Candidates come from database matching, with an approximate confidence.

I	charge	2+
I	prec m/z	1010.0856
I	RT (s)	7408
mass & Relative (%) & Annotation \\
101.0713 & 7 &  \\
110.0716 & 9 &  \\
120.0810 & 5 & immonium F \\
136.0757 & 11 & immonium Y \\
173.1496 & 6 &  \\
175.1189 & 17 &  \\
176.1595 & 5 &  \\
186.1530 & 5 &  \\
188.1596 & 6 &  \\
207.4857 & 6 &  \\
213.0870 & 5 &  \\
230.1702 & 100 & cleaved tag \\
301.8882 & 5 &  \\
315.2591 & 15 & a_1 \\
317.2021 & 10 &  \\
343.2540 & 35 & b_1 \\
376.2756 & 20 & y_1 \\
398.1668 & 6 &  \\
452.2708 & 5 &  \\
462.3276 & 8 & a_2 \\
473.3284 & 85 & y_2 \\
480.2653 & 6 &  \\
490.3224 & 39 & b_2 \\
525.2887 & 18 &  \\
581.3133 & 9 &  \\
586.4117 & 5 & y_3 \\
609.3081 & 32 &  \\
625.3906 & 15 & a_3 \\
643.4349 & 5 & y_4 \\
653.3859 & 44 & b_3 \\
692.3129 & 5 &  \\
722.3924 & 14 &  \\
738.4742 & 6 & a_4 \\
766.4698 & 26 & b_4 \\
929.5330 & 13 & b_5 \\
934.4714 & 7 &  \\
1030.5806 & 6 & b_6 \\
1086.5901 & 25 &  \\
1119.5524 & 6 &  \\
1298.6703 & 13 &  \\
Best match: [TMT6plex]-LFYIYTSGTTGLPK[TMT6plex]
Match confidence: very strong
Modifications: a TMT 6/10/11-plex tag on the N-terminus and a TMT 6/10/11-plex tag on K14 | Molecular formula: C91[13C]8H153N17[15N]2O25 | Calculated mass: 2018.1494 Da | Matched intensity: 66% | Cleavages seen: 10 of 13 | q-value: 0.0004

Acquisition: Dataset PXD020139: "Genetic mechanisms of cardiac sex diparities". This one is from Mus musculus. Experimental condition: material: heart; mixed conditions: sexes and strains or genotypes in one TMT set; fraction: 3. The peptides result from digestion with trypsin. Mass spectrometer: Q Exactive HF. Fragmentation method: HCD.